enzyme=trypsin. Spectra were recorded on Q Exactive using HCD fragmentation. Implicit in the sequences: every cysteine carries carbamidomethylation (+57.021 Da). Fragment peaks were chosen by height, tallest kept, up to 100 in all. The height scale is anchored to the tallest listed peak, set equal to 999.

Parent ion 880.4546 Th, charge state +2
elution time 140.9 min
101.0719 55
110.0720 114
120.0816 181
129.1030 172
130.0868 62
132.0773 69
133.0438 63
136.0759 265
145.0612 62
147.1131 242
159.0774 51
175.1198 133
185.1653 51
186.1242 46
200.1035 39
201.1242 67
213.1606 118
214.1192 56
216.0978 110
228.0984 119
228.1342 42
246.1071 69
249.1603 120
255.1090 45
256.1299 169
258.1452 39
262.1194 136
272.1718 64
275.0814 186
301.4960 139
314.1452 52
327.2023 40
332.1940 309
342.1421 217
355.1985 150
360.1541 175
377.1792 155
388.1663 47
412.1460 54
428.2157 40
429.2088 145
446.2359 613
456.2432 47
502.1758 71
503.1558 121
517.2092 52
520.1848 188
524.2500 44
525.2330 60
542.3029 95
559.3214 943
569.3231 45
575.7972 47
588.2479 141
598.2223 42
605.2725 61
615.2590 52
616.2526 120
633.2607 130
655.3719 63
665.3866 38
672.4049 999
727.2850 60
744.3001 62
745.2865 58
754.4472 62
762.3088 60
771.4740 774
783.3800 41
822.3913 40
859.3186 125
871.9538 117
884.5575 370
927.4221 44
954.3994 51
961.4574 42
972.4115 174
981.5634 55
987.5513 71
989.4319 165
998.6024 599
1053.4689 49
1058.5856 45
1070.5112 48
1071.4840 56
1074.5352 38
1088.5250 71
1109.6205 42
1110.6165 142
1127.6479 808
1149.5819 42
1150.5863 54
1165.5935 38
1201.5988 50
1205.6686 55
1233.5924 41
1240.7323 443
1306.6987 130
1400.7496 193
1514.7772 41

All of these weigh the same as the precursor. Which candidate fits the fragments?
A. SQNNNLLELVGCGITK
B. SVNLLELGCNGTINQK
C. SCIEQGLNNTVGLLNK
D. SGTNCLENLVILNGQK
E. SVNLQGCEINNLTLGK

Option D. Ion types: b and y; matched: 2 for A, 2 for B, 1 for C, 21 for D and 2 for E.

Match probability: 0.99
Ions assigned:
m/z 672.4049: y6
m/z 559.3214: y5
m/z 1127.6479: y10
m/z 771.4740: y7
m/z 446.2359: y4
m/z 998.6024: y9
m/z 1240.7323: y11
m/z 884.5575: y8
m/z 332.1940: y3
m/z 147.1131: y1
m/z 342.1421: b4-H2O
m/z 1400.7496: y12
m/z 520.1848: b5
m/z 275.0814: int NC
m/z 360.1541: b4
m/z 972.4115: b9-NH3
m/z 129.1030: y1-H2O
m/z 989.4319: b9
m/z 429.2088: y4-NH3
m/z 1110.6165: y10-NH3
m/z 633.2607: b6
m/z 859.3186: b8-NH3
m/z 503.1558: b5-NH3
m/z 228.0984: b3-H2O
m/z 213.1606: int LV
m/z 871.9538: precursor-NH3^2+
m/z 216.0978: int TN
m/z 542.3029: y5-NH3
m/z 502.1758: b5-H2O
m/z 1088.5250: b10
m/z 246.1071: b3
m/z 655.3719: y6-NH3
m/z 133.0438: Imm-C(cam)
m/z 744.3001: b7-H2O
m/z 145.0612: b2
m/z 130.0868: y1-NH3
m/z 754.4472: y7-NH3
m/z 605.2725: a6
m/z 762.3088: b7
m/z 745.2865: b7-NH3
m/z 1071.4840: b10-NH3
m/z 101.0719: Imm-Q
m/z 981.5634: y9-NH3
m/z 615.2590: b6-H2O
m/z 517.2092: int NCLE
m/z 159.0774: int GT
m/z 185.1653: int LV-CO
m/z 1201.5988: b11
m/z 1070.5112: b10-H2O
m/z 456.2432: int ENLV
m/z 388.1663: int NCL
m/z 1109.6205: y10-H2O
m/z 228.1342: int NL
m/z 1514.7772: y13
m/z 327.2023: int NLV
m/z 258.1452: y2-NH3